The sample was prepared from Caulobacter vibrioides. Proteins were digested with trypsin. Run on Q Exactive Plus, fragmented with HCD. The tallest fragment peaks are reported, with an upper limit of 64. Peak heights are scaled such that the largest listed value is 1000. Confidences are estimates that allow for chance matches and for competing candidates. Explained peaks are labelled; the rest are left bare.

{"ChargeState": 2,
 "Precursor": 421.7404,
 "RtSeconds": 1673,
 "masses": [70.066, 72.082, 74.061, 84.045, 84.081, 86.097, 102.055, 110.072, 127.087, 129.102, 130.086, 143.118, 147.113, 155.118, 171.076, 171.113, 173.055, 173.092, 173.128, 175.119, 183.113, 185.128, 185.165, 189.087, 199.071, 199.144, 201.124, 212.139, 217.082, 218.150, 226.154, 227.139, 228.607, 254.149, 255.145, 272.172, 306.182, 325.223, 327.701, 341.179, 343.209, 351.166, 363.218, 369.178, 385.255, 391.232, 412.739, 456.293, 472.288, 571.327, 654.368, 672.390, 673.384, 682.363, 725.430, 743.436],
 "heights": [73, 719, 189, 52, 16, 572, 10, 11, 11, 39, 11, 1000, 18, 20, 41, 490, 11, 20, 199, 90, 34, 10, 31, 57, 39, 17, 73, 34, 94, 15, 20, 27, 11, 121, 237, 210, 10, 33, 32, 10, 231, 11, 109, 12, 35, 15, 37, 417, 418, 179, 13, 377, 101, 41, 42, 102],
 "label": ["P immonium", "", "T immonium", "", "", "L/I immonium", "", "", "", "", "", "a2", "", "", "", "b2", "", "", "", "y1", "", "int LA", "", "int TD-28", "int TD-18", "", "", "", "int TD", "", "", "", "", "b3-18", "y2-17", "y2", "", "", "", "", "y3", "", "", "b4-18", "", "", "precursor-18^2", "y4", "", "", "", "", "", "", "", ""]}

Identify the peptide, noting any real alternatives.
GLTDLAPR 0.99

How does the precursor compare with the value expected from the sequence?
The mass error is +0.6 ppm, as the calculated m/z is 421.7402.

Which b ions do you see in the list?
b2.

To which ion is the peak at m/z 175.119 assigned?
m/z 175.119 is identified as y1, representing the last residue (R), charge 1+.